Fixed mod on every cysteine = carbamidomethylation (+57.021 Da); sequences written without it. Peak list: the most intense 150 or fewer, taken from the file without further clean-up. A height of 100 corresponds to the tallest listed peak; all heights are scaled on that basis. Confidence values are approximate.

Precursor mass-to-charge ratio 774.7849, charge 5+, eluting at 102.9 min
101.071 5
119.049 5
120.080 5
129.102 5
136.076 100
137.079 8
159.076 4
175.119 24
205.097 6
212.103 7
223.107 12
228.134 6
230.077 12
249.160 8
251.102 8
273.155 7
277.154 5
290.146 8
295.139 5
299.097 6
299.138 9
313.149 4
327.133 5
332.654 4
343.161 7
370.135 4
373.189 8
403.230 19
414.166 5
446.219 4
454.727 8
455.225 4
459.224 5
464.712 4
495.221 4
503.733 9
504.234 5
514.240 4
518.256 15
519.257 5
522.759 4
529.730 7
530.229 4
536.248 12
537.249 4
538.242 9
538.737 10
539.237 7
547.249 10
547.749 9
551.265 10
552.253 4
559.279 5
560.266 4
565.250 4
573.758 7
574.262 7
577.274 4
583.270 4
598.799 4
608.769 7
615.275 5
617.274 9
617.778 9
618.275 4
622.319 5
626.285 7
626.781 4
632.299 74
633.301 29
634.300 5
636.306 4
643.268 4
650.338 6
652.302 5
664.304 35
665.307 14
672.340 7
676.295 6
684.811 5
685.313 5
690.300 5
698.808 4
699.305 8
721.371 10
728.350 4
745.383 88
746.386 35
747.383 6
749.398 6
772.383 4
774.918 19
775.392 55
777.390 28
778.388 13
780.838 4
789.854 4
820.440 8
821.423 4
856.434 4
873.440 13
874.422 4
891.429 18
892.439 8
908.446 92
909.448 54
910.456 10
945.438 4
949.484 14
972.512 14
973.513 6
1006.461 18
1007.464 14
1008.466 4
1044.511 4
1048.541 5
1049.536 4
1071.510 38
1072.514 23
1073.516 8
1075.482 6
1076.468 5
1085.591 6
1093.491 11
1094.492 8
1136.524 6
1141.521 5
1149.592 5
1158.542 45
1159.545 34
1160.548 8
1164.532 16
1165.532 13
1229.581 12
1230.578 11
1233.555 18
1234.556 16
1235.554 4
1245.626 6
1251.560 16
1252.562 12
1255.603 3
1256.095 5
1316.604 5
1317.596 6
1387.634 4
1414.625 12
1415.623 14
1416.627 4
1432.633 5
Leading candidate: HKDSLSNYVFQGQHPLTLNESNPNTVEVAVSTESK [0.90]
Elemental formula: C167H261N47O59
Monoisotopic mass: 3868.8868 Da
Share of listed intensity explained: 14%
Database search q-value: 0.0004
Organism: Mus musculus
Ion assignments: 551.27 (y5), 650.34 (y6 +V), 721.37 (y7 +A), 820.44 (y8 +V), 949.48 (y9 +E), 1048.54 (y10 +V), 1149.59 (y11 +T), 945.44 (b8), 1044.51 (b9 +V), 522.76 (b9++), 1255.60 (b22++), 129.10 (y1-H2O), 446.22 (y4-H2O), 1245.63 (y12-H2O), 672.34 (y13-NH3++), 772.38 (y15-H2O++), 464.71 (b8-NH3++), 514.24 (b9-NH3++), 101.07 (Q immonium), 120.08 (F immonium), 136.08 (Y immonium), 137.08 (Y immonium isotope), 1049.54 (y10 isotope), 1256.10 (b22++ isotope)

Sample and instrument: The specimen is from Mus musculus. Cleavage enzyme: trypsin.